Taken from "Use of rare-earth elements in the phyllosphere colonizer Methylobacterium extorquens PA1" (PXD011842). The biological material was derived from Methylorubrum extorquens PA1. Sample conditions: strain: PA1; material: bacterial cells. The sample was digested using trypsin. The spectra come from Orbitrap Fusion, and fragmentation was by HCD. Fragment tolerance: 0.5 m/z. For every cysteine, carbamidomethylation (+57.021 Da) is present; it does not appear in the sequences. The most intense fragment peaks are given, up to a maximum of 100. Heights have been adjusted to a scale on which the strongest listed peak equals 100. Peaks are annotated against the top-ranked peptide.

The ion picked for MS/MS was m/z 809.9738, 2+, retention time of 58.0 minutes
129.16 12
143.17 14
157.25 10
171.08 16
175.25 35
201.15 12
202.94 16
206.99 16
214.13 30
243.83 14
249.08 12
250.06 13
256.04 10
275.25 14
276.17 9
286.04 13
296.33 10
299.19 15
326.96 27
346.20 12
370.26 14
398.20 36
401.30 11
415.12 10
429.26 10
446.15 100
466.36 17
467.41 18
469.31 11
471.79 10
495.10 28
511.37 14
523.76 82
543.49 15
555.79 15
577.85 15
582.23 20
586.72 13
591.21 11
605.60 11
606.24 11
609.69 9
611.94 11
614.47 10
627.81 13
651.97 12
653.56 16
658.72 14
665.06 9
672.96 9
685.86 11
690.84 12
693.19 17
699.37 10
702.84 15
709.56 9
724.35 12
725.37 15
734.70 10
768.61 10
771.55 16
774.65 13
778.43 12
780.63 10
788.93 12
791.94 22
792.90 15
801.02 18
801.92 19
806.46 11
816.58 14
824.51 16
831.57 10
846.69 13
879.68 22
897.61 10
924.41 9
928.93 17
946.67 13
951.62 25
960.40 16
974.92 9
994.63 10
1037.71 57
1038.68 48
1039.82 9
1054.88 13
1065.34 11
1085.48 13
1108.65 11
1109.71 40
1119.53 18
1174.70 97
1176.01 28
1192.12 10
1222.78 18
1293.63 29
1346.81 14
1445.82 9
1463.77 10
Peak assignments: 175.25 [y1 +R] | 614.47 [y6] | 879.68 [y9 +GAH] | 1037.71 [y11 +SA] | 1108.65 [y12 +A] | 774.65 [y17^2] | 143.17 [b2 +AA] | 214.13 [b3 +A] | 398.20 [b5 +LA] | 511.37 [b6 +L] | 582.23 [b7 +A] | 299.19 [a4] | 370.26 [a5] | 801.02 [precursor-18^2]
Hits: {"AAALALASAGAHVVAVAR": "fairly high"}
Theoretical neutral mass: 1617.9315 Da | Error: +1.0 ppm | Intensity explained: 17% | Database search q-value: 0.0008 | Protein: SDR family NAD(P)-dependent oxidoreductase (KEC54_22170, A0AAX3WQI0) | Organism: Methylorubrum extorquens | Neutral mass: 1617.933 Da